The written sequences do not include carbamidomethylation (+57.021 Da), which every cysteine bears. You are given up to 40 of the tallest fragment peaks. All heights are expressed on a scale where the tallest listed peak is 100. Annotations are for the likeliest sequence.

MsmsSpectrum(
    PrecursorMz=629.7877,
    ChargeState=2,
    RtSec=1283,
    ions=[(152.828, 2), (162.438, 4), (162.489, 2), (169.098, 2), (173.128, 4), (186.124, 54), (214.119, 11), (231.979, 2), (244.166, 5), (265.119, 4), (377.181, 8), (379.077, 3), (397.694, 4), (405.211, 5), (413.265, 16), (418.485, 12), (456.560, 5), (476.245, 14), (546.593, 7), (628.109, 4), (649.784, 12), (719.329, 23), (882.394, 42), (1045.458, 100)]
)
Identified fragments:
- 186.12: a2+
- 214.12: b2+
- 377.18: b3+
- 405.21: y4+
- 476.25: y5+
- 719.33: y7+
- 882.39: y8+
- 1045.46: y9+
Proposed peptide: NVYYNEASGNK
Estimated confidence: 99%
Could also be: n/a
PTMs: none | Monoisotopic mass: 1257.5626 Da | Precursor mass error: -1.4 ppm | Matched intensity: 74% | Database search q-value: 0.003 | Source protein: Tubulin beta chain (LOC113039845, A0A6P6J2G2) | Position in protein: 48-58 | Cleavage: one end was not made by the enzyme | Order not shown by the fragments: N1-V2, N5-E6, S8-K11

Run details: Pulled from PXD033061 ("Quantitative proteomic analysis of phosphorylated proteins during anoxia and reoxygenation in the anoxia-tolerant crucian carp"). Organism of origin: Carassius carassius. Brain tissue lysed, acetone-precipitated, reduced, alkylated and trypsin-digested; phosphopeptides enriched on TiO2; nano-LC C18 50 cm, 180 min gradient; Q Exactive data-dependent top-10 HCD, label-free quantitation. Recorded for this sample: material: brain; extract: phosphopeptides (TiO2 enrichment). Proteins were cut into peptides with trypsin. Spectra were acquired on Q Exactive.